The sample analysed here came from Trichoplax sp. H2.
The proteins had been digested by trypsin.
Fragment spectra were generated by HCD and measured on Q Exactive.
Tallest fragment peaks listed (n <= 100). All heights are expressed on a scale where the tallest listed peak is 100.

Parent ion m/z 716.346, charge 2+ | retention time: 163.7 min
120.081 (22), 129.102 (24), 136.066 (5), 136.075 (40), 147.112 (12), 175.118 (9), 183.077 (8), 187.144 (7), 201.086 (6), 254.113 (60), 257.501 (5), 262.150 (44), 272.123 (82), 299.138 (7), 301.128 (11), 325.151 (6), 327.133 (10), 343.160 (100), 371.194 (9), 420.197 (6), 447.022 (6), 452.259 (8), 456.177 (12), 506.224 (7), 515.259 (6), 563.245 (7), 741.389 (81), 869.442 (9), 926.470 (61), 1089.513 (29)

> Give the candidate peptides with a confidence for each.
1) [Acetyl]-ASAAYGGAPPVADSR [99%]

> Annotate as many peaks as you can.
b4 = 343.160, b3 = 272.123, y7 = 741.389, y10 = 926.470, b3-H2O = 254.113, y2 = 262.150, imm Y = 136.075, y1 = 175.118, y9 = 869.442, y7^2+ = 371.194, b2-H2O = 183.077, b6 = 563.245, b5 = 506.224, b4-H2O = 325.151, b2 = 201.086

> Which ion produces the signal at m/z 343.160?
That's b4 at m/z 343.160, in other words the first 4 residues (ASAA), charge 1+.

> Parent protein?
Uncharacterized protein (TRIADDRAFT_53676, B3RPV4, Trichoplax adhaerens), residues 2 to 16.

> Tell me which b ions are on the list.
b2, b3, b4, b5 and b6.

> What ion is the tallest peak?
For m/z 343.160, the assignment is b4: the first 4 residues (ASAA), charge 1+.